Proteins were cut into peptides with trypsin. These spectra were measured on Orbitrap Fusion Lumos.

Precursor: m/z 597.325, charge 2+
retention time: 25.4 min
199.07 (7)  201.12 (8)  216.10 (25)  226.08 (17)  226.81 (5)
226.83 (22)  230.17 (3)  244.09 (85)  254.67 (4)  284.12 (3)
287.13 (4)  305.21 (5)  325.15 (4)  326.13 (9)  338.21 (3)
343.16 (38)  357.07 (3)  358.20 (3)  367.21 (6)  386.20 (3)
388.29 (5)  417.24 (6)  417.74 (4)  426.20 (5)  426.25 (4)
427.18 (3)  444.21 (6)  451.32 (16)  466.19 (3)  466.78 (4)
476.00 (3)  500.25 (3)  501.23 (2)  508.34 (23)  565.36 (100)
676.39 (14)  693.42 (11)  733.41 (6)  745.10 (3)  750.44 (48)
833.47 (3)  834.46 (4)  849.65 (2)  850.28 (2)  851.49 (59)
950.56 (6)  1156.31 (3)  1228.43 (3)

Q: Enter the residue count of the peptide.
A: Its length is 9 residues.

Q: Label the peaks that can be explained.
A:
y1: 451.32
y2: 508.34
y3: 565.36
y4: 693.42
y5: 750.44
y6: 851.49
y6^2+: 426.25
y7: 950.56
b2: 244.09
b3: 343.16
b4: 444.21
b5: 501.23
y4-NH3: 676.39
y5-NH3: 733.41
y5-NH3^2+: 367.21
y6-H2O: 833.47
y6-NH3: 834.46
y6-H2O^2+: 417.24
y6-NH3^2+: 417.74
y7-H2O^2+: 466.78
b2-H2O: 226.08
b3-H2O: 325.15
b3-NH3: 326.13
b4-H2O: 426.20
b4-NH3: 427.18
a2: 216.10
internal VT: 201.12
internal TGQ: 287.13
internal VTGQ: 386.20
intact tag: 305.21

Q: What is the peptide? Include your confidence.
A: NEVTGQGGK(tmtpro), very strong

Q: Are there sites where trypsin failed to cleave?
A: No.